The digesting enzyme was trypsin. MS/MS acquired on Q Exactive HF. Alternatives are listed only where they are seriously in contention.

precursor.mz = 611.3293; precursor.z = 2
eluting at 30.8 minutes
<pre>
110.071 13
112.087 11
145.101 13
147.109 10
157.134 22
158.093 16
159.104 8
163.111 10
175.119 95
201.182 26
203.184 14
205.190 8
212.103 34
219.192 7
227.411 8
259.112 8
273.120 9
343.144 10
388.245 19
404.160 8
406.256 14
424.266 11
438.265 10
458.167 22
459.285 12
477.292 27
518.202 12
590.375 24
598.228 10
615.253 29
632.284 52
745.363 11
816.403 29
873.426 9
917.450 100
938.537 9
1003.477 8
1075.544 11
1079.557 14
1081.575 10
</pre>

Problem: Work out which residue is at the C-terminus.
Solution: Arginine (R).

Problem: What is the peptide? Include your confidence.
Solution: (itraq8)-TALPNMDR, 95%

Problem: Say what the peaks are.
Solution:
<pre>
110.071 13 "?"
112.087 11 "imm. R-NH3"
145.101 13 "?"
147.109 10 "?"
157.134 22 "?"
158.093 16 "y1-NH3"
159.104 8 "?"
163.111 10 "?"
175.119 95 "y1"
201.182 26 "?"
203.184 14 "?"
205.190 8 "?"
212.103 34 "internal PN"
219.192 7 "?"
227.411 8 "?"
259.112 8 "y4-H2O^2"
273.120 9 "y2-NH3"
343.144 10 "internal PNM"
388.245 19 "?"
404.160 8 "y3-NH3"
406.256 14 "b1"
424.266 11 "?"
438.265 10 "?"
458.167 22 "internal PNMD"
459.285 12 "b2-H2O"
477.292 27 "b2"
518.202 12 "y4-NH3"
590.375 24 "b3"
598.228 10 "?"
615.253 29 "y5-NH3"
632.284 52 "y5"
745.363 11 "y6"
816.403 29 "y7"
873.426 9 "?"
917.450 100 "?"
938.537 9 "?"
1003.477 8 "?"
1075.544 11 "?"
1079.557 14 "?"
1081.575 10 "?"
</pre>